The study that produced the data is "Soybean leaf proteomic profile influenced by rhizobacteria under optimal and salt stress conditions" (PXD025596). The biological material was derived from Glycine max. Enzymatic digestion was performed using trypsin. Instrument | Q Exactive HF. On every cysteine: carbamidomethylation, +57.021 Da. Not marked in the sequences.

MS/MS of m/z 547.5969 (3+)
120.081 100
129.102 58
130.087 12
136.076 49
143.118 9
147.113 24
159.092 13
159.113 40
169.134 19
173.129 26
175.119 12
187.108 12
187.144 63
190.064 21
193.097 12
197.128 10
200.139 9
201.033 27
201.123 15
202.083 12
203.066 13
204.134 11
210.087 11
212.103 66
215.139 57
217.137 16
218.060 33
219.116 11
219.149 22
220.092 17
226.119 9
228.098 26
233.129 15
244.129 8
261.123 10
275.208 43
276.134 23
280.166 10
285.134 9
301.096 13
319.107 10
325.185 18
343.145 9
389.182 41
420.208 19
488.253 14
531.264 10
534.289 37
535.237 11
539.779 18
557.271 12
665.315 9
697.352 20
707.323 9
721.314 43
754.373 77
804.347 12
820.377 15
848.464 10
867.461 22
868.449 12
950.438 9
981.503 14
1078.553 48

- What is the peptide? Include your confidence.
  GCTLMPNIGYGSDKK
Confidence: confident

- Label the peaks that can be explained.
  129.102	y1-H2O
130.087	y1-NH3
136.076	immonium Y
147.113	y1
187.108	y3-NH3(2+)
190.064	a2
218.060	b2
275.208	y2
301.096	b3-H2O
319.107	b3
325.185	int(PNI)
343.145	int(MPN)
531.264	y10-NH3(2+)
534.289	y5
539.779	y10(2+)
697.352	y6
754.373	y7
867.461	y8
981.503	y9
1078.553	y10

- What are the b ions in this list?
  b2 and b3.